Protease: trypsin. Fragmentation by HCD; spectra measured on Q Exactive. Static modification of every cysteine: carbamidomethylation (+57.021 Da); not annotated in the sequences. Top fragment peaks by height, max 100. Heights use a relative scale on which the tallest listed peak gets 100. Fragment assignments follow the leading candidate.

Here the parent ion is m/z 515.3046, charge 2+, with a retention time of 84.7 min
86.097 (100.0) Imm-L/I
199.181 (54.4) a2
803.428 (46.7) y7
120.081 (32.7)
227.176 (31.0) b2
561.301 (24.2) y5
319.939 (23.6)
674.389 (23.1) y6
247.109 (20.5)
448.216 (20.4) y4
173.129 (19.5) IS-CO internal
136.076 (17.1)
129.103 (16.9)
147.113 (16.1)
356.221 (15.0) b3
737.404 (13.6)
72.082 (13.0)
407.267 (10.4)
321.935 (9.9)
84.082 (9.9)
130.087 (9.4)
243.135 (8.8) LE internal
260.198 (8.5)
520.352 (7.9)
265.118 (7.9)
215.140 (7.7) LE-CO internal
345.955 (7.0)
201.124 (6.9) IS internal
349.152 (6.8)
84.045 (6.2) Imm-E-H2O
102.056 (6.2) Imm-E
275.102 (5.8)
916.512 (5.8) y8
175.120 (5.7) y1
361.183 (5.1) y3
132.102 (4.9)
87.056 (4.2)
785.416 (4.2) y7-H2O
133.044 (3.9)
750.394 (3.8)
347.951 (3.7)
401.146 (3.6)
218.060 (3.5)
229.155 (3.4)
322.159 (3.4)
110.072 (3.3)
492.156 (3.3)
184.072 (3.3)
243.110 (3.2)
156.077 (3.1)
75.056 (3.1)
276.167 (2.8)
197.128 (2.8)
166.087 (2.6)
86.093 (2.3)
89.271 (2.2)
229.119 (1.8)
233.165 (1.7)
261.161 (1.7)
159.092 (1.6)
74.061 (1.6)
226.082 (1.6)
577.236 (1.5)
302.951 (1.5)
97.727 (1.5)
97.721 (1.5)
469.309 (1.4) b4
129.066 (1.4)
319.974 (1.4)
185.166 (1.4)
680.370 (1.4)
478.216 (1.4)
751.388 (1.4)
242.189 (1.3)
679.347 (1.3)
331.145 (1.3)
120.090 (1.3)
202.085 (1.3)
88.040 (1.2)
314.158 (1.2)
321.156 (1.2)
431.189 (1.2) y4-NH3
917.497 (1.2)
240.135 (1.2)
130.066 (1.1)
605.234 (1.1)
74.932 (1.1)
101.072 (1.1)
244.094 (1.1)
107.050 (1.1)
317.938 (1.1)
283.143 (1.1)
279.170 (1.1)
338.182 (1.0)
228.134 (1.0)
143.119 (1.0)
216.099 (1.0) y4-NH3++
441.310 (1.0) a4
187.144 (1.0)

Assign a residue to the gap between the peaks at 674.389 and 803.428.
A difference of 129.039 is observed; it matches glutamate (E), residue mass 129.043.

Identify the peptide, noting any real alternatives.
#1 LLEIISGER, 99%

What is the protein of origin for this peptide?
Alpha actinin (NEMVEDRAFT_v1g206855, A7S4X0), residues 64 to 72.

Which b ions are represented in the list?
b2, b3 and b4.